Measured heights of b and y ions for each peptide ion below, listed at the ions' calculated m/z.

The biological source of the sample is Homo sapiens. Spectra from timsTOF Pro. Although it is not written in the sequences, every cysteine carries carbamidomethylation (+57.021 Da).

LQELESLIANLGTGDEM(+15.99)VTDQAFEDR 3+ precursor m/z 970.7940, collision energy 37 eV
371.193/78 = b3
419.188/57 = y3
484.277/60 = b4
566.257/26 = y4
613.319/55 = b5
614.269/78 = y10(2+)
637.294/45 = y5
700.351/53 = b6
764.815/85 = y13(2+)
765.353/56 = y6
813.435/62 = b7
815.339/50 = y14(2+)
843.849/94 = y15(2+)
880.380/51 = y7
900.391/74 = y16(2+)
926.519/54 = b8
957.413/78 = y17(2+)
981.427/83 = y8
992.931/70 = y18(2+)
997.556/40 = b9
1049.473/100 = y19(2+)
1080.496/34 = y9
1111.599/43 = b10
1224.683/46 = b11
1227.531/70 = y10
1356.574/50 = y11
1439.774/17 = b14
1629.670/32 = y14

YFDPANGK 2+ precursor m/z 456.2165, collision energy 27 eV
318.177/30 = y3
389.214/35 = y4
486.267/96 = y5
523.219/42 = b4
601.294/100 = y6
748.362/30 = y7

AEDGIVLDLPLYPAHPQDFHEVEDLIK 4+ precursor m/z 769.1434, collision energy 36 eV
316.114/27 = b3
486.219/60 = b5
488.308/44 = y4
491.764/45 = y8(2+)
585.288/61 = b6
617.350/40 = y5
698.372/41 = b7
716.419/6 = y6
735.367/100 = y12(2+)
803.897/54 = y13(2+)
813.399/59 = b8
845.461/7 = y7
887.942/36 = y15(2+)
915.475/35 = b17(2+)
926.483/24 = b9
969.473/6 = y16(2+)
982.520/34 = y8
1026.015/5 = y17(2+)
1046.523/44 = b19(2+)
1074.542/55 = y18(2+)
1129.589/27 = y9
1131.084/59 = y19(2+)
1188.597/57 = y20(2+)
1244.616/43 = y10
1245.139/45 = y21(2+)
1372.674/21 = y11
1469.727/37 = y12

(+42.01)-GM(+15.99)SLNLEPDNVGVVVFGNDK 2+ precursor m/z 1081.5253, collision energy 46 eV
433.204/86 = y4
580.273/73 = y5
679.341/88 = y6
778.409/96 = y7
934.499/100 = y9
1147.611/29 = y11
1262.638/71 = y12
1359.690/62 = y13

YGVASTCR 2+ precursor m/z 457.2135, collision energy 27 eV
221.092/22 = b2
320.160/18 = b3
391.198/14 = b4
478.230/10 = b5
523.229/1 = y4
579.277/1 = b6
594.266/8 = y5
693.335/9 = y6
750.356/100 = y7

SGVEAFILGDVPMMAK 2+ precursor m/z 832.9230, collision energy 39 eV
577.284/62 = y5
676.352/54 = y6
791.379/92 = y7
848.400/67 = y8
874.467/100 = b9
961.485/55 = y9
1074.569/44 = y10

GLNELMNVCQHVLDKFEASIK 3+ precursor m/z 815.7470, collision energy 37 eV
285.156/36 = b3
347.229/47 = y3
414.198/100 = b4
525.795/45 = y9(2+)
527.282/96 = b5
547.309/30 = y5
694.377/55 = y6
787.903/61 = y13(2+)
837.438/48 = y14(2+)
871.434/22 = b8
876.432/35 = b15(2+)
894.459/93 = y15(2+)
937.499/65 = y8
959.979/36 = y16(2+)
1014.487/34 = b17(2+)
1016.521/59 = y17(2+)
1050.583/69 = y9
1081.043/67 = y18(2+)
1138.064/80 = y19(2+)

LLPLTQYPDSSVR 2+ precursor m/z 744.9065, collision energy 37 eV
324.228/82 = b3
437.312/63 = b4
448.251/64 = y4
563.278/40 = y5
660.331/97 = y6
666.419/60 = b6
823.394/84 = y7
829.482/37 = b7
951.453/69 = y8
1052.501/100 = y9
1165.585/68 = y10
1262.638/65 = y11

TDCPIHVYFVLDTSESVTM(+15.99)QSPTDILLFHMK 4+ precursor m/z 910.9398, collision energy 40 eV
377.113/47 = b3
412.192/46 = b7(2+)
415.212/74 = y3
493.724/27 = b8(2+)
562.281/70 = y4
567.258/67 = b9(2+)
587.249/49 = b5
607.834/40 = y10(2+)
616.792/52 = b10(2+)
651.350/69 = y11(2+)
675.365/42 = y5
715.379/28 = y12(2+)
724.308/53 = b6
730.848/35 = b12(2+)
781.371/47 = b13(2+)
788.449/34 = y6
788.897/46 = y13(2+)
823.377/45 = b7
839.421/42 = y14(2+)
901.533/25 = y7
932.471/47 = y16(2+)
932.925/13 = b16(2+)
982.459/30 = b17(2+)
986.440/23 = b8
996.992/70 = y17(2+)
1016.560/24 = y8
1040.508/46 = y18(2+)
1091.032/41 = y19(2+)
1133.508/50 = b9
1148.545/100 = y20(2+)
1205.087/32 = y21(2+)
1214.660/40 = y10
1232.577/31 = b10
1301.692/28 = y11
1429.751/26 = y12
1460.688/45 = b12

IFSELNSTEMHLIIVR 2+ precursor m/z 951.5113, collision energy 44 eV
261.160/50 = b2
274.187/42 = y2
348.192/14 = b3
387.271/57 = y3
477.234/100 = b4
500.355/70 = y4
590.318/57 = b5
613.440/60 = y5
704.361/22 = b6
750.498/60 = y6
791.393/53 = b7
881.539/13 = y7
1010.582/48 = y8
1111.629/82 = y9
1198.661/42 = y10
1289.583/29 = b11
1312.704/64 = y11
1402.667/18 = b12
1425.788/6 = y12
1515.751/6 = b13
1641.863/45 = y14

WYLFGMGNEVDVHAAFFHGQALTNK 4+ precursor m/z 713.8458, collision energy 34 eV
350.150/100 = b2
463.234/22 = b3
475.287/14 = y4
546.325/39 = y5
652.841/37 = y12(2+)
674.383/29 = y6
721.370/61 = y13(2+)
731.405/23 = y7
770.905/28 = y14(2+)
798.364/37 = b6
828.418/20 = y15(2+)
868.464/14 = y8
877.952/30 = y16(2+)
1015.532/13 = y9
1028.006/16 = y19(2+)
1093.526/7 = y20(2+)
1122.037/40 = y21(2+)
1195.571/27 = y22(2+)
1233.637/3 = y11
1252.113/37 = y23(2+)
1304.675/10 = y12
1655.829/26 = y15

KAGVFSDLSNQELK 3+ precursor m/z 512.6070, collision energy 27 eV
257.161/15 = b3
260.197/22 = y2
353.182/12 = b7(2+)
356.229/20 = b4
389.239/19 = y3
453.240/14 = b9(2+)
503.298/13 = b5
517.298/20 = y4
574.291/18 = b11(2+)
590.330/47 = b6
631.341/39 = y5
638.812/17 = b12(2+)
705.357/100 = b7
718.373/64 = y6
818.441/13 = b8
831.457/20 = y7
905.473/2 = b9
946.484/30 = y8
1019.516/13 = b10
1033.516/25 = y9
1276.617/8 = b12